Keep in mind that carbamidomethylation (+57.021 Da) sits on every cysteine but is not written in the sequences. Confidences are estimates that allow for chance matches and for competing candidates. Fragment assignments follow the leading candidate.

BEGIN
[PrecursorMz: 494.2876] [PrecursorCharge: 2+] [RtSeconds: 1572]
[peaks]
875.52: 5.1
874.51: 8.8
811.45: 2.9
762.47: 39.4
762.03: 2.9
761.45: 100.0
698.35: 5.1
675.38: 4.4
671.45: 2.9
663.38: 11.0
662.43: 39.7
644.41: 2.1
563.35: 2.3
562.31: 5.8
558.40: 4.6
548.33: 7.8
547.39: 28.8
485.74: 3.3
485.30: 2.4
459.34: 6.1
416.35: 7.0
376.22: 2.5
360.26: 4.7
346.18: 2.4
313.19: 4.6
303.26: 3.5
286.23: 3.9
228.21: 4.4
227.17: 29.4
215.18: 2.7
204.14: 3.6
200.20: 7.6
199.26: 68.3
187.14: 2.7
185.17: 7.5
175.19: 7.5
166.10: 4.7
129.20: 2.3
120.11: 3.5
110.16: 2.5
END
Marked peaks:
- 175.19: y1
- 303.26: y2
- 416.35: y3
- 547.39: y4
- 662.43: y5
- 761.45: y6
- 874.51: y7
- 227.17: b2
- 286.23: y2-NH3
- 644.41: y5-H2O
- 199.26: a2
- 485.30: p-H2O(2+)
- 548.33: y4 13C
- 663.38: y5 13C
- 875.52: y7 13C
Putative IDs:
* LIVDMIQR (99%)
Modified residues: none
Theoretical neutral mass: 986.5583 Da
Mass error: +2.4 ppm
Matched intensity: 71%
Protein's organism: Nitrosopumilus maritimus
Observed mass: 986.561 Da
Order taken from the database: none

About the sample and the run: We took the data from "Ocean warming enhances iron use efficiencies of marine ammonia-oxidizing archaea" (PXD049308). Sample organism: Nitrosopumilus maritimus SCM1. Sample details: strain: SCM1; material: whole cells; medium: trace metal clean medium with 1 mM ammonia. Cleaved with trypsin. Mass spectrometer: Orbitrap Fusion. Fragment m/z values are accurate only to about 0.5.